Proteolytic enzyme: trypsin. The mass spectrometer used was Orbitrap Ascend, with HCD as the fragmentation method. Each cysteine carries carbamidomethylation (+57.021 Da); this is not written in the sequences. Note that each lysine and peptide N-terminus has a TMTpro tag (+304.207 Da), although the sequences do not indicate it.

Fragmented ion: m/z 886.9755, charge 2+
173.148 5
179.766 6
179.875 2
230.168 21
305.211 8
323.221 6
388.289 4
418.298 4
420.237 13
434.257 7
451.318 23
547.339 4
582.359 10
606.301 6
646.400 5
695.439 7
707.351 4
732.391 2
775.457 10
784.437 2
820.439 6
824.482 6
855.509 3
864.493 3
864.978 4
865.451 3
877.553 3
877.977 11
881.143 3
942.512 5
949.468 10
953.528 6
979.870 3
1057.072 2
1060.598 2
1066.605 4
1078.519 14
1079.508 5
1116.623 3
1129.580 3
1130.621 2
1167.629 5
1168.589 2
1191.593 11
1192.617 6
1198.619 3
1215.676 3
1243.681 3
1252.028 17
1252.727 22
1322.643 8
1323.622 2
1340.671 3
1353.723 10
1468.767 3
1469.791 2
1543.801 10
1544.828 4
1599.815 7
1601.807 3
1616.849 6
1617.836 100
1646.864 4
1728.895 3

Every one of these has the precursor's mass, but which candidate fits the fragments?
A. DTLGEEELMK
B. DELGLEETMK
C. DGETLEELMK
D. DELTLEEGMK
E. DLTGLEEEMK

DGETLEELMK (C). Compare the matched b and y ions: 12 for A, 6 for B, 15 for C, 6 for D and 6 for E.

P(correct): 0.99
Identified fragments: {"451.32": "y1", "582.36": "y2", "695.44": "y3", "824.48": "y4", "953.53": "y5", "1066.61": "y6", "1353.72": "y9", "420.24": "b1", "606.30": "b3", "707.35": "b4", "820.44": "b5", "949.47": "b6", "1078.52": "b7", "1191.59": "b8", "1322.64": "b9", "877.98": "parent-H2O^2", "305.21": "whole tag"}